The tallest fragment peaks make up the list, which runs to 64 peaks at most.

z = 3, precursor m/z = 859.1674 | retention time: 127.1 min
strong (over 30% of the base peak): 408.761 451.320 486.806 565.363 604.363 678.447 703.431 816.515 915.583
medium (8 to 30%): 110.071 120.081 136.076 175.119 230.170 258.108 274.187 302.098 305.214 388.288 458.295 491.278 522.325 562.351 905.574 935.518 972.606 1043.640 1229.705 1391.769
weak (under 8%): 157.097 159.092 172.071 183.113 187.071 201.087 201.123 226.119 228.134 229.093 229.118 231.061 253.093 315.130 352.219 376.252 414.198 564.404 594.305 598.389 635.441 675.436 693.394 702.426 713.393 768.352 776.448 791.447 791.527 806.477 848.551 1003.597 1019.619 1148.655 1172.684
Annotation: 157.097 is int(VG); 172.071 is int(NG); 187.071 is int(EG); 201.087 is int(AE); 201.123 is int(DL-28); 228.134 is int(IN); 229.093 is int(NGG); 229.118 is int(DL); 258.108 is int(GAE); 305.214 is whole tag; 315.130 is int(GAEG); 376.252 is b1; 451.320 is y1; 491.278 is b2; 565.363 is y2; 604.363 is b3; 675.436 is a4; 678.447 is y3; 703.431 is b4; 791.527 is y4; 816.515 is b5; 848.551 is y5; 905.574 is y6; 915.583 is b6; 972.606 is b7; 1019.619 is y7; 1043.640 is b8; 1148.655 is y8; 1172.684 is b9; 1229.705 is b10
Best hit: [TMTpro]-ADLVIVGAEGVVENGGIINK[TMTpro]
Chance of being right: 99%
Modified residues: a TMTpro tag on the N-terminus and a TMTpro tag on K20
Chemical formula: C102[13C]14H197N25[15N]4O35
Monoisotopic mass: 2574.4878 Da
Error: -2.9 ppm
Bonds covered: 18 of 19
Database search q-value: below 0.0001
Source protein: Translation initiation factor eIF2B subunit alpha (EIF2B1, Q14232)
Residues: 190-209
Organism: Homo sapiens
Observed mass: 2574.480 Da
Order taken from the database: none

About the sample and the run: Species sampled: Homo sapiens. Enzyme: trypsin. Acquired on Orbitrap Exploris 480 with HCD.